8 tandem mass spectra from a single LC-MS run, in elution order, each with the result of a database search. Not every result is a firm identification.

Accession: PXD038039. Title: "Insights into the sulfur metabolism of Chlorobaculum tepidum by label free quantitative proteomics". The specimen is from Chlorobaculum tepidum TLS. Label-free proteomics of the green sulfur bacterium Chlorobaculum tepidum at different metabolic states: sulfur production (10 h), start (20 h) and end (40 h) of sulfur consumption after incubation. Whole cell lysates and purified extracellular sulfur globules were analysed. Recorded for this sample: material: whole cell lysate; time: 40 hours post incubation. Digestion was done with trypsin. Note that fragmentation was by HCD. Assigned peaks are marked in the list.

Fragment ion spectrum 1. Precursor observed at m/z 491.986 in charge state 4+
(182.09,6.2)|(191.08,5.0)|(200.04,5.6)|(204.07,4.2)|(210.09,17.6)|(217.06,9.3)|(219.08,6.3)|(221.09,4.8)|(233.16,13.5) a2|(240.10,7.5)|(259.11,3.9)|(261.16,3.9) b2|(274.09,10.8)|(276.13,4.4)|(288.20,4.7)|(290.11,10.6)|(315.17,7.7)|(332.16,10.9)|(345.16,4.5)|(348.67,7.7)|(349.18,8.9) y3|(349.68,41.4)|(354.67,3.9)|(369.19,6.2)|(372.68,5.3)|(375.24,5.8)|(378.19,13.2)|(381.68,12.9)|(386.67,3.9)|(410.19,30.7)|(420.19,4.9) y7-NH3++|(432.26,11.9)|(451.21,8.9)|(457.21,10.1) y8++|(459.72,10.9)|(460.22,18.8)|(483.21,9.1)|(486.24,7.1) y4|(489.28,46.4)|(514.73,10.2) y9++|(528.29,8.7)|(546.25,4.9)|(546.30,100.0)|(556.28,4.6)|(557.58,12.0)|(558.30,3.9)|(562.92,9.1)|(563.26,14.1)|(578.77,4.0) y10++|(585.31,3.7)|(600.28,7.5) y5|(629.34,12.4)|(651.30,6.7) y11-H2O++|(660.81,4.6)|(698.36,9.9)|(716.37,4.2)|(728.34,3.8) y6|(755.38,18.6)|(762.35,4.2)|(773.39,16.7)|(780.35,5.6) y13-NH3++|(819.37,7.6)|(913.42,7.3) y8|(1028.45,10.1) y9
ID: LFQQEYKN[Deamidated]GQQNHSSR [moderate]

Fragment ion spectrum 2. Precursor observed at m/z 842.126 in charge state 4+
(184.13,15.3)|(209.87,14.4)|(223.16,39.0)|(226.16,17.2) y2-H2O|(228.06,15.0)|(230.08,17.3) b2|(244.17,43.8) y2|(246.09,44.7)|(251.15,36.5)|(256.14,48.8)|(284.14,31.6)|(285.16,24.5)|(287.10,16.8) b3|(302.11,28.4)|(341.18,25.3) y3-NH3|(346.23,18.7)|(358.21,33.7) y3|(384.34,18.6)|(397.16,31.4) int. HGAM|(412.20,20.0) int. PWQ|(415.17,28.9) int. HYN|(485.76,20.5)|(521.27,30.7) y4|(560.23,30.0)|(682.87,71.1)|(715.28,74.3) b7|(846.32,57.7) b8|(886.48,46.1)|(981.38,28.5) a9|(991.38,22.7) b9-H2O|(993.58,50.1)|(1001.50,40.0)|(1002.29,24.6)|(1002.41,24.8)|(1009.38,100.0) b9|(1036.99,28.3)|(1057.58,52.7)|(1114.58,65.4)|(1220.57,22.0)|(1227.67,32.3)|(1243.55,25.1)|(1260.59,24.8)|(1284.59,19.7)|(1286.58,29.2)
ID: DNGYHGAMYPWQTADDGREETPTIHYNPK isolated at M+2 [high]
Share of listed intensity explained: 37%
Bond coverage: 8 of 28

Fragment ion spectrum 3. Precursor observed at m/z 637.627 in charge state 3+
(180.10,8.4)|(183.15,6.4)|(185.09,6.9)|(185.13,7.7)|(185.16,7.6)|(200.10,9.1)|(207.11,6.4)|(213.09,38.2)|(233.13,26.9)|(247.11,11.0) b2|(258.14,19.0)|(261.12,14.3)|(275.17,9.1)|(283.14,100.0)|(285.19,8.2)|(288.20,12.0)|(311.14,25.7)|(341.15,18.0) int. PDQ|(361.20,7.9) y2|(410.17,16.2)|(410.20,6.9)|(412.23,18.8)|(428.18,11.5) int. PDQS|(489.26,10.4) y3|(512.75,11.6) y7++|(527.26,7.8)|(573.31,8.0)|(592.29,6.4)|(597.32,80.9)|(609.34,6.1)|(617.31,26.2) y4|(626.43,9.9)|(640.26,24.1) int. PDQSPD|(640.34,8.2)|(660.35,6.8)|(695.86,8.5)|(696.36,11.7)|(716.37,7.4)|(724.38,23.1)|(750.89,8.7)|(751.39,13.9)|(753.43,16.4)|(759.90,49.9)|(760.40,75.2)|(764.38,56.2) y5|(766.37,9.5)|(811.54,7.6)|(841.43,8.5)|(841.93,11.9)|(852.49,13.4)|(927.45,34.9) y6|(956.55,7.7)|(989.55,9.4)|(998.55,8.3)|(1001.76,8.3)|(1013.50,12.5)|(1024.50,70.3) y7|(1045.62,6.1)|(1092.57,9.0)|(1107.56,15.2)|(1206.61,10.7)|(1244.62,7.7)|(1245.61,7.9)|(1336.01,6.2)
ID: VM[Oxidation]PDQSPDPYFQQWR isolated at M+1 [high]
Share of listed intensity explained: 25%
Bond coverage: 7 of 14

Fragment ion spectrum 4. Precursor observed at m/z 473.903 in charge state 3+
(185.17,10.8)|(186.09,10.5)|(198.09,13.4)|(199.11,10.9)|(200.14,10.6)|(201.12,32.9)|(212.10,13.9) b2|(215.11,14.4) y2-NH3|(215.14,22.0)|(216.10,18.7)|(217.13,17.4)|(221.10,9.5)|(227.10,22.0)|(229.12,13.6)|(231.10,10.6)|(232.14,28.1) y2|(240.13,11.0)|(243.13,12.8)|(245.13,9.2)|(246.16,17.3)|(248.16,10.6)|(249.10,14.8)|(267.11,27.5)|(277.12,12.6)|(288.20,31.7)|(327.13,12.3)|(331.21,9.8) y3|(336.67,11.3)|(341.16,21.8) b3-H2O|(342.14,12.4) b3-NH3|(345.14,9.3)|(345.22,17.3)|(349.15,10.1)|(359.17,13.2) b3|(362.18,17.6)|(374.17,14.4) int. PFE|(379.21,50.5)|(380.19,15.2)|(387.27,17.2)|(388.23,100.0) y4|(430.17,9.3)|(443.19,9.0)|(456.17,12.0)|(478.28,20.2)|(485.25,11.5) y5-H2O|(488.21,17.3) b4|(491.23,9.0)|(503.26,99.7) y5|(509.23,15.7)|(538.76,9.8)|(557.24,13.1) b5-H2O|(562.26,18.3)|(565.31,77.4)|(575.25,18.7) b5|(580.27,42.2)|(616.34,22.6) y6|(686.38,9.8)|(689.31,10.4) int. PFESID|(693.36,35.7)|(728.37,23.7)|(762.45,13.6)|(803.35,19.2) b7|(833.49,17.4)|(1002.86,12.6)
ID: NPFESIDIDGVGR isolated at M+1 [very high]
Share of listed intensity explained: 34%
Bond coverage: 9 of 12

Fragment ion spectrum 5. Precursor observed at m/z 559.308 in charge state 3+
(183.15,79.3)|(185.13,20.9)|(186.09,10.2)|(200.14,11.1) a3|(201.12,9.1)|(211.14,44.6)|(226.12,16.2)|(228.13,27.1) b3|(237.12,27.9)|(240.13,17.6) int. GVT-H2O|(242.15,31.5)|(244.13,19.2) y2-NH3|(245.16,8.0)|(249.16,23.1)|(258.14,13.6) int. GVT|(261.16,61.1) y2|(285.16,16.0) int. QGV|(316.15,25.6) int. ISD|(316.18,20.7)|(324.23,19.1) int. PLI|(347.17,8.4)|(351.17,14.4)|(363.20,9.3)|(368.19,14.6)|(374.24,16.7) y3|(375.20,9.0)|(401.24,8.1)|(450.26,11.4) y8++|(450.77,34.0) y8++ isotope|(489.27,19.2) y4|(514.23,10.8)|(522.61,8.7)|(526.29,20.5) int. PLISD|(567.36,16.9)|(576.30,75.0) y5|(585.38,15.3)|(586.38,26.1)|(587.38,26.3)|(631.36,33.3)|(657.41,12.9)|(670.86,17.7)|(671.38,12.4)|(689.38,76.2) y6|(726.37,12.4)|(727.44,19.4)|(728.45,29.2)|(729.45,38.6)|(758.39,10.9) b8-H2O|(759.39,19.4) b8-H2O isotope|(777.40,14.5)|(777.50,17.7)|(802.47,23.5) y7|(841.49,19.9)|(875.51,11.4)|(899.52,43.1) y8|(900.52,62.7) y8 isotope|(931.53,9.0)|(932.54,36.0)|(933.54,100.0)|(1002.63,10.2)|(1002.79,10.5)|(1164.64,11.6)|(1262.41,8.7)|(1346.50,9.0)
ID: GGIQGVTYPLISDINK isolated at M+1 [very high]
Share of listed intensity explained: 41%
Bond coverage: 8 of 15

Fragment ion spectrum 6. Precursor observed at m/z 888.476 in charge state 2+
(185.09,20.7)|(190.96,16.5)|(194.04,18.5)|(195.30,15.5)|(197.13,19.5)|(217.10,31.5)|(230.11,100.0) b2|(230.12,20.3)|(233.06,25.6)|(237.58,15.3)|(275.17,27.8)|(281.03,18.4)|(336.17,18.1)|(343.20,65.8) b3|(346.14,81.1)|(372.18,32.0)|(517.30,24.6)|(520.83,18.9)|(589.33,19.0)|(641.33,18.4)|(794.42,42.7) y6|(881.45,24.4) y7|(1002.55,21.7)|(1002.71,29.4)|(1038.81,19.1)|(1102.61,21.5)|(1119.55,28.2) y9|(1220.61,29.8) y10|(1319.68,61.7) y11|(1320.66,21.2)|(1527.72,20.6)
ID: TQLIVTTHSPFFIDR isolated at M+1 [very high]
Share of listed intensity explained: 38%
Bond coverage: 7 of 14

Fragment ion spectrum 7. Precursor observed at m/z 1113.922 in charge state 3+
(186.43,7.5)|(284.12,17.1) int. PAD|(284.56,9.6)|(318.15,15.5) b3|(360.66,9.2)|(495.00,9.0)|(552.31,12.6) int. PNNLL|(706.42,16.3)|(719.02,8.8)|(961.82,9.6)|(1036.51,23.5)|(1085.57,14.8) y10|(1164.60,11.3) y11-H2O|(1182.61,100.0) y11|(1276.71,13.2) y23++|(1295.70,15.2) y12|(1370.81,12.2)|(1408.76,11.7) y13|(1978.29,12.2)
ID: VAM[Oxidation]PADWPNNLLIKDHVIIPPANNVEDAKK isolated at M+1 [low]

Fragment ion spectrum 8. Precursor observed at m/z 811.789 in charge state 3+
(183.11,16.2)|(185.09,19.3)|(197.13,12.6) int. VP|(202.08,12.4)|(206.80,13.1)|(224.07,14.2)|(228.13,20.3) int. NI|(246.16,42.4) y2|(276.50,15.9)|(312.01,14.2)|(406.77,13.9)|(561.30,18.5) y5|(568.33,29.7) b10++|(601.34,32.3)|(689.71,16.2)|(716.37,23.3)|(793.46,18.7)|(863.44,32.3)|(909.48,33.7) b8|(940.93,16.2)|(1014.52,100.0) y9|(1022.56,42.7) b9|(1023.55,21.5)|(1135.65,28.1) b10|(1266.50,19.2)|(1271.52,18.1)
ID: ELLRPDGQLIIAVPNIESLDAR isolated at M+1 [high]
Share of listed intensity explained: 51%
Bond coverage: 6 of 21